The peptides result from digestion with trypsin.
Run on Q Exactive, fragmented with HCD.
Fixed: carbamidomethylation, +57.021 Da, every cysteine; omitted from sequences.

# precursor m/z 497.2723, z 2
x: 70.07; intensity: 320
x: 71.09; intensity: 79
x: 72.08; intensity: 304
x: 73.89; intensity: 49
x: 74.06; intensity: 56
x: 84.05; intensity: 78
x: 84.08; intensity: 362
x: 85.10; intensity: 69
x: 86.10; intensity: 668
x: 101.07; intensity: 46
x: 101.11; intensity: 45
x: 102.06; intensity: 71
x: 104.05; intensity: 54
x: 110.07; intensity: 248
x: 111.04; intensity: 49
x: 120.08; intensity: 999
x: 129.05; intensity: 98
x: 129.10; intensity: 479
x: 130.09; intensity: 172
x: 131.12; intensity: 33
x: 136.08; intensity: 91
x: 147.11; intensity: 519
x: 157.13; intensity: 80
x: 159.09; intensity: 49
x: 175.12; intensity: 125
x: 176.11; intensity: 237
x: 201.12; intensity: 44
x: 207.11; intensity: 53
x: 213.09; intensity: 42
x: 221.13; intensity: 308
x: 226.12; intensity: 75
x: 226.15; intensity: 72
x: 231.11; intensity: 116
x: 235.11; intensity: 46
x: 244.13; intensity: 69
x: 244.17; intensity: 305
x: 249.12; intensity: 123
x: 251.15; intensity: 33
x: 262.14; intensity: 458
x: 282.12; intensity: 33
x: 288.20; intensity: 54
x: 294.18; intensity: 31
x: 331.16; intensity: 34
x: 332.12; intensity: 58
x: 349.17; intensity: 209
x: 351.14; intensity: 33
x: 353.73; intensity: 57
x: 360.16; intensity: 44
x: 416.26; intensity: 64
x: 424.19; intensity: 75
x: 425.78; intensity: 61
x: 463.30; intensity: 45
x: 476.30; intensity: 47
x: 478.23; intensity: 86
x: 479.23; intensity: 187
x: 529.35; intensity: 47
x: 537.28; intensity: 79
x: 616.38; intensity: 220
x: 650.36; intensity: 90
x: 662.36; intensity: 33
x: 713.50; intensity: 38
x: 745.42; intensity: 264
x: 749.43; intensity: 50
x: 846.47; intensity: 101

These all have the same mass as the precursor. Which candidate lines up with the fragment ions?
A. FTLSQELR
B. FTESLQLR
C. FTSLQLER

Chosen: B (FTESLQLR). Matched b and y ions stand at 5 for A, 8 for B and 4 for C.

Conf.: very strong
Peak labels: 175.12 (y(1)+), 288.20 (y(2)+), 416.26 (y(3)+), 529.35 (y(4)+), 616.38 (y(5)+), 745.42 (y(6)+), 846.47 (y(7)+), 249.12 (b(2)+), 231.11 (b(2)-H2O+), 360.16 (b(3)-H2O+), 221.13 (a(2)+), 74.06 (Imm-T), 84.05 (Imm-E-H2O), 86.10 (Imm-L/I), 101.07 (Imm-Q), 102.06 (Imm-E), 120.08 (Imm-F)